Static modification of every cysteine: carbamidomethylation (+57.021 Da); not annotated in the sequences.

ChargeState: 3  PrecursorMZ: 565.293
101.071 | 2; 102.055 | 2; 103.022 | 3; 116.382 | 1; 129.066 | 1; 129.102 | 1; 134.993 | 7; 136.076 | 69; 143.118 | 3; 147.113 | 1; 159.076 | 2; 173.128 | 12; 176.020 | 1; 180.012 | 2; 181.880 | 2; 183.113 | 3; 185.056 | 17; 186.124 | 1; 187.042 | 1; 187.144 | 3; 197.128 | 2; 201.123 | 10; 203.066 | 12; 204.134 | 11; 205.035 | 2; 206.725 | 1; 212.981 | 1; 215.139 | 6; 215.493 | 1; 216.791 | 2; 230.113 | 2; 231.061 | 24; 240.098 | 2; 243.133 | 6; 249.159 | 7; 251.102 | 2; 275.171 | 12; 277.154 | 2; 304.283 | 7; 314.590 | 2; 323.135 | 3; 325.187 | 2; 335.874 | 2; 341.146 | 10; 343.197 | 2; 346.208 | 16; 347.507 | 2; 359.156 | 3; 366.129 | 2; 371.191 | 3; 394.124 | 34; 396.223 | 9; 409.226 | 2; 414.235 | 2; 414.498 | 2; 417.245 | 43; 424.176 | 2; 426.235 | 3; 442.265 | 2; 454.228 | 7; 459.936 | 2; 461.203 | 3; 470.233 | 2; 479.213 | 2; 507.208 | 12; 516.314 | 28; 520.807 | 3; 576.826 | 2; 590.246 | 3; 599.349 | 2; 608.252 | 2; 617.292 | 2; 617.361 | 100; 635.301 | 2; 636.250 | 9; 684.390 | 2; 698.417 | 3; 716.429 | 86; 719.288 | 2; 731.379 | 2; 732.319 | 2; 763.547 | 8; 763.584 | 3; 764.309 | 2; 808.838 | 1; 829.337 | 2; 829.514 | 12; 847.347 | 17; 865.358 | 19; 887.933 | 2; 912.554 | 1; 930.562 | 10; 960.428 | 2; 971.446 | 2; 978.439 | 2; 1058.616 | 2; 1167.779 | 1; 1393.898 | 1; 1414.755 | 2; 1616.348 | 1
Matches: {"DDYIEQTLVTVAAAGK": "near certain, 99%"}
PTMs: none; Formula: C74H120N18O27; Theoretical neutral mass: 1692.8570 Da; Explained intensity: 82%; Protein: Transcriptional repressor protein YY1 (YY1, P25490); Residues: 143-158; Protein's organism: Homo sapiens; Observed mass: 1692.857 Da; Order taken from the database: none
Annotation:
147.113: y1 +K
204.134: y2 +G
275.171: y3 +A
346.208: y4 +A
417.245: y5 +A
516.314: y6 +V
617.361: y7 +T
716.429: y8 +V
829.514: y9 +L
930.562: y10 +T
1058.616: y11 +Q
231.061: b2 +DD
394.124: b3 +Y
507.208: b4 +I
636.250: b5 +E
764.309: b6 +Q
865.358: b7 +T
978.439: b8 +L
129.102: y1-H2O
186.124: y2-H2O
599.349: y7-H2O
698.417: y8-H2O
912.554: y10-H2O
520.807: y11-H2O²⁺
847.347: b7-H2O
960.428: b8-H2O
203.066: a2
366.129: a3
479.213: a4
608.252: a5
129.066: AG internal
173.128: VT-CO internal
183.113: VT-H2O internal
187.144: TL-CO internal
197.128: TL-H2O internal
201.123: VT internal
215.139: TL internal
230.113: QT internal
243.133: IE internal
249.159: YI-CO internal
277.154: YI internal
325.187: QTL-H2O internal
341.146: EQT-H2O internal
343.197: QTL internal
359.156: EQT internal
371.191: IEQ internal
442.265: QTLV internal
101.071: Q immonium
102.055: E immonium
136.076: Y immonium

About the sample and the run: Sample organism: Homo sapiens. Fragmentation type: HCD.